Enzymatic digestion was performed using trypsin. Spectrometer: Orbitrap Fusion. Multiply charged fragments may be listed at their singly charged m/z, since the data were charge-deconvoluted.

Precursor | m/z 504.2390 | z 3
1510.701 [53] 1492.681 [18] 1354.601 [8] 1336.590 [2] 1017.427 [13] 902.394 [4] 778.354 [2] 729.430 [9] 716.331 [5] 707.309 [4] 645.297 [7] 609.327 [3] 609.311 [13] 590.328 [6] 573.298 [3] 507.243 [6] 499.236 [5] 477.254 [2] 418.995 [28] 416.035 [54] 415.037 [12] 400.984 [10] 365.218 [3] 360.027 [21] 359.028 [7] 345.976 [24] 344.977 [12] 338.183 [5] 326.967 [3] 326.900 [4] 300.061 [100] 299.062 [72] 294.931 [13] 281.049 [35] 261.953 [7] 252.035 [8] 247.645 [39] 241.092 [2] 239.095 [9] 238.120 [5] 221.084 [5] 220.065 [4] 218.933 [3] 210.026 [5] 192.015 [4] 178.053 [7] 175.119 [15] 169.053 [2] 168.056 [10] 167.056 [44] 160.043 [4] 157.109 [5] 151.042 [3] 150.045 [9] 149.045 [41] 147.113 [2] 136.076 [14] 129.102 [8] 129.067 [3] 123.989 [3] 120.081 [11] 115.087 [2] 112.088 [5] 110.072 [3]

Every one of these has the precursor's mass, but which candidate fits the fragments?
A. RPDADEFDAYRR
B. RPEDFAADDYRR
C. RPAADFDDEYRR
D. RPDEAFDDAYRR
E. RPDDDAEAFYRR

Option B: RPEDFAADDYRR. Matched b and y ions stand at 5 for A, 10 for B, 5 for C, 7 for D and 5 for E.

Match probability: 99%
Annotated peaks: 175.119 = y1; 247.645 = y3^2; 609.311 = y4; 507.243 = y8^2; 1354.601 = y11; 645.297 = b5; 716.331 = b6; 902.394 = b8; 1017.427 = b9; 1336.590 = b11; 157.109 = y1-H2O; 477.254 = y3-NH3; 707.309 = y5-NH3; 778.354 = y6-NH3; 1510.701 = p; 112.088 = immonium R-NH3; 120.081 = immonium F; 136.076 = immonium Y